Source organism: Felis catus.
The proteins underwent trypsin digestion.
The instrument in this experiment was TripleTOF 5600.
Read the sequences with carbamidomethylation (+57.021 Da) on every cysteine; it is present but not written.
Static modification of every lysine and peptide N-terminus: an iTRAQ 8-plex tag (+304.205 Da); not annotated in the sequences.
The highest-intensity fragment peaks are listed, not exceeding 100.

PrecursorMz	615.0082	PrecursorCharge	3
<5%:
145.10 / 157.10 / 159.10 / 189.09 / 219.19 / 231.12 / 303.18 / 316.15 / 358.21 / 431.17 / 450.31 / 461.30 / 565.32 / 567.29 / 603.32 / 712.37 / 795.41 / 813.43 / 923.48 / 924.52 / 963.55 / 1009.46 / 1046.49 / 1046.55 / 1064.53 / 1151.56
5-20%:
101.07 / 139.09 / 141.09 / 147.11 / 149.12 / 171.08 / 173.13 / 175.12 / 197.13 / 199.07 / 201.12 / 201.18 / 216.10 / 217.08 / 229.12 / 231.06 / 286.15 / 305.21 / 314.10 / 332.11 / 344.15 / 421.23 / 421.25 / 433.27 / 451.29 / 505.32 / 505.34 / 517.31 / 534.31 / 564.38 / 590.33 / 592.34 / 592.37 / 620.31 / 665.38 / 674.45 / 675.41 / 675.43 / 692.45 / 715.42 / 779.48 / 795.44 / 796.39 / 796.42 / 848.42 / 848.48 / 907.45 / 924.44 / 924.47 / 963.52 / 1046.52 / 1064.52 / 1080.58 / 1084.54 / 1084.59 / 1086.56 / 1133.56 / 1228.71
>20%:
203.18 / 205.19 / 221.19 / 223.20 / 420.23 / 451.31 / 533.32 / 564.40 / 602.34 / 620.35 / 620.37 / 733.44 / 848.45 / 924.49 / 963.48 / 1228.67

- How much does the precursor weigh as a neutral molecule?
  It comes to 1842.003 Da, via (m/z − 1.00728) × 3.

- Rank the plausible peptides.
  1) DLSIDDTSQIK: near certain

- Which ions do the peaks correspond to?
  216.10 internal SQ; 305.21 tag ion; 420.23 b1; 431.17 internal SIDD; 451.31 y1; 505.32 a2; 533.32 b2; 564.40 y2; 602.34 b3-H2O; 603.32 y8-H2O++; 620.35 b3; 675.43 y3-NH3; 692.45 y3; 715.42 b4-H2O; 733.44 b4; 779.48 y4; 848.45 b5; 963.48 b6; 1046.52 b7-H2O; 1064.53 b7; 1133.56 b8-H2O; 1151.56 b8